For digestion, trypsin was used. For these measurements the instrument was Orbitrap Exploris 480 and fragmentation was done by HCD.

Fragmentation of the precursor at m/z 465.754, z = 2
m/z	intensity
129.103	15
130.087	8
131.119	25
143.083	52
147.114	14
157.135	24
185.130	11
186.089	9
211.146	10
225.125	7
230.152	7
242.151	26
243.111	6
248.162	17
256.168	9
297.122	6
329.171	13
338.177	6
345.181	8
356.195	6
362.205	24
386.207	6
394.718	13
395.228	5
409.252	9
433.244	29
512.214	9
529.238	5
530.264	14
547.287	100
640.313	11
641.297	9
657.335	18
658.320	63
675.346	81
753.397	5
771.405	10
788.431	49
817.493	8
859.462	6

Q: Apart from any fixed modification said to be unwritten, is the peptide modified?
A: No, none to report.

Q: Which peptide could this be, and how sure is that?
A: AALQNANTK [99%]

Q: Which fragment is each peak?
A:
129.103 → y1-H2O
130.087 → y1-NH3
143.083 → b2
147.114 → y1
157.135 → int AL-CO
185.130 → int AL
186.089 → int NA
230.152 → y2-H2O
242.151 → int LQ
243.111 → int QN
248.162 → y2
256.168 → b3
329.171 → y6-H2O^2+
338.177 → y6^2+
345.181 → y3-NH3
356.195 → int LQN
362.205 → y3
386.207 → y7-NH3^2+
394.718 → y7^2+
433.244 → y4
530.264 → y5-NH3
547.287 → y5
657.335 → y6-H2O
658.320 → y6-NH3
675.346 → y6
771.405 → y7-NH3
788.431 → y7
859.462 → y8

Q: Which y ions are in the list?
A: y1, y2, y3, y4, y5, y6, y7 and y8.